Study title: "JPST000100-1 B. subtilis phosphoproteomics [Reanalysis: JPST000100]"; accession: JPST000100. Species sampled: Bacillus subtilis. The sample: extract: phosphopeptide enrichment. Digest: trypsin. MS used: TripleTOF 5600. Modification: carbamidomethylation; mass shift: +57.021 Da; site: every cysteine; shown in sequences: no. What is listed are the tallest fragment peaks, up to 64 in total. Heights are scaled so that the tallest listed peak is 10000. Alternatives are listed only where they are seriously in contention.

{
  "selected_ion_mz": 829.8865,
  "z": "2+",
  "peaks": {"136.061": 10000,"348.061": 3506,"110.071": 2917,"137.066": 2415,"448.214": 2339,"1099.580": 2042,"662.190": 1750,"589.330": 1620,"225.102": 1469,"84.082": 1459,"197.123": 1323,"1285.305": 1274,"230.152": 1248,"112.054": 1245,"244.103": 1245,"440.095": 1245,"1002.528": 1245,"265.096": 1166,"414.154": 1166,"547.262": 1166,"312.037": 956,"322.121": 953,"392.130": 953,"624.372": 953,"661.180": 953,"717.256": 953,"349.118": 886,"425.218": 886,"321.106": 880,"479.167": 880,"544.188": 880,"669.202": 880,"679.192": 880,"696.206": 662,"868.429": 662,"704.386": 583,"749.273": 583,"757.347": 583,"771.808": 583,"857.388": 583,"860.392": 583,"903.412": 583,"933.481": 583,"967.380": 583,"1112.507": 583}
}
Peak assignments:
110.071 immonium H
1099.580 y10
1002.528 y9
547.262 y5
1112.507 b10
Proposed peptide: DGYSHPVLDQVGEDK
Confidence: low, 60%